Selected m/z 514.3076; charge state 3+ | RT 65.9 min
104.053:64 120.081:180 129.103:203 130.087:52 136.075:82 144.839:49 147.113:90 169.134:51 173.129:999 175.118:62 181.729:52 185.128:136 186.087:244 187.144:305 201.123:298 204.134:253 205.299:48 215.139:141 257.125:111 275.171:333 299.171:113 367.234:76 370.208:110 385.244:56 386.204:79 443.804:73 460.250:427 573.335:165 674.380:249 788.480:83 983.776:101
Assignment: SLLAANLAITLGQAGK (99%)
Mods: none | Precursor mass error: +1.6 ppm | Share of listed intensity explained: 84% | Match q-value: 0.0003 | Neutral mass: 1539.901 Da | Order not fixed by the main ion series: S1-L2, L3-A4, A5-I9, G12-Q13
Fragment ions: 129.103 [y1-H2O] | 130.087 [y1-NH3] | 147.113 [y1] | 173.129 [a2] | 185.128 [int(LA)] | 186.087 [int(AN)] | 187.144 [int(IT-CO)] | 201.123 [b2] | 204.134 [y2] | 215.139 [int(IT)] | 257.125 [int(AAN)] | 275.171 [y3] | 299.171 [int(ANL)] | 367.234 [b4-H2O] | 370.208 [int(LAAN)] | 385.244 [b4] | 386.204 [y4-NH3] | 460.250 [y5] | 573.335 [y6] | 674.380 [y7]

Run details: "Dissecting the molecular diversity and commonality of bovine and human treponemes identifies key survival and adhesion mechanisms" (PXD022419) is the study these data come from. Experimental condition: material: cell pellet. Enzymatic digestion was performed using trypsin. Instrument = Q Exactive.